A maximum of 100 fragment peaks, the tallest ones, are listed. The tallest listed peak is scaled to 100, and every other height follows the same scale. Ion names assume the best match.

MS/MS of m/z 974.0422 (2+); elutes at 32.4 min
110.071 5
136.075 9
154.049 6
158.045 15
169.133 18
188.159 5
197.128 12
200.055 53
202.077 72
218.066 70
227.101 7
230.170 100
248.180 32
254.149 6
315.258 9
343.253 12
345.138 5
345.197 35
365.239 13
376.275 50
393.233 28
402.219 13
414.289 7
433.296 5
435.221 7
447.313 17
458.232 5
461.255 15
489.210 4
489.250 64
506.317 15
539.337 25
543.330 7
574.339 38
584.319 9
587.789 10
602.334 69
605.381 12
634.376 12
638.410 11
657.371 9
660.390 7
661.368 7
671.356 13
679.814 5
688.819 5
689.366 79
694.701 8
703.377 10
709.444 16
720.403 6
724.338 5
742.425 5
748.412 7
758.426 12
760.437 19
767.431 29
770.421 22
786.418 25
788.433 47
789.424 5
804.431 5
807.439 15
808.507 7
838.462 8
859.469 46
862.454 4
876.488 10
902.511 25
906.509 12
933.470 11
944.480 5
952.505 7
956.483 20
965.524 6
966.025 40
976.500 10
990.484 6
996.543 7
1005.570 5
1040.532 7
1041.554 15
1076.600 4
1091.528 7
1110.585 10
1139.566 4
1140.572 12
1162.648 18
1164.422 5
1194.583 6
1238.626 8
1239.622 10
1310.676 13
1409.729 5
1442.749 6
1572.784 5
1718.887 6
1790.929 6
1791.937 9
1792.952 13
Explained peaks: 376.28 y1 +K[TMT6plex], 539.34 y2 +Y, 638.41 y3 +V, 709.44 y4 +A, 808.51 y5 +V, 393.23 b1 +[TMT6plex]-Y, 506.32 b2 +L, 634.38 b3 +Q, 748.41 b4 +N, 862.45 b5 +N, 976.50 b6 +N, 1139.57 b7 +Y, 1238.63 b8 +V, 365.24 a1, 965.52 prec-NH3^2, 136.08 Y immonium, 230.17 cleaved tag, 1239.62 b8+i
Best hit: [TMT6plex]-YLQNNNYVAVYK[TMT6plex] 0.90
Molecular formula: C85[13C]8H141N19[15N]2O24 | Precursor error: +1.6 ppm | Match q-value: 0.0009

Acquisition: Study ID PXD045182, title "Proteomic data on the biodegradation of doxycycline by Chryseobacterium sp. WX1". The material is from Chryseobacterium sp. P567. The sample: strain: WX1; material: cells; time: 24 h; medium: doxycycline degradation medium. Proteolytic enzyme: trypsin. Which instrument and fragmentation? Orbitrap Exploris 480 and HCD.